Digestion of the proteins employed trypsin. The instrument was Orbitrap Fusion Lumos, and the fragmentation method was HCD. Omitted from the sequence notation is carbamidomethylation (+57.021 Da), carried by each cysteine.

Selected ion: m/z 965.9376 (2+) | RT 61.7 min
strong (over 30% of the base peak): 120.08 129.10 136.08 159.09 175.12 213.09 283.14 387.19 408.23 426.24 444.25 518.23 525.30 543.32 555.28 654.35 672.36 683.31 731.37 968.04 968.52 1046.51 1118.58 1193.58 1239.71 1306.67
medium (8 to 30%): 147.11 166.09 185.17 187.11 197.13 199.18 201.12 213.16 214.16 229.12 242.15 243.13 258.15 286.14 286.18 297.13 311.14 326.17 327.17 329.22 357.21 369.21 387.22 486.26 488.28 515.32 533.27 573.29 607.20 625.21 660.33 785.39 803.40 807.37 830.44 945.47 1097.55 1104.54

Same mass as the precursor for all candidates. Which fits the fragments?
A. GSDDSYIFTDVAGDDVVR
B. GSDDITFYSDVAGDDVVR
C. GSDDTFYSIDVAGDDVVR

A, GSDDSYIFTDVAGDDVVR.

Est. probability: 0.99
Peak labels: 120.08 is imm. F, 136.08 is imm. Y, 175.12 is y1, 286.14 is internal DVA, 387.19 is internal TDVA, 488.28 is y4, 607.20 is b6-18, 625.21 is b6, 660.33 is y6, 731.37 is y7, 830.44 is y8, 945.47 is y9, 1046.51 is y10, 1193.58 is y11, 1306.67 is y12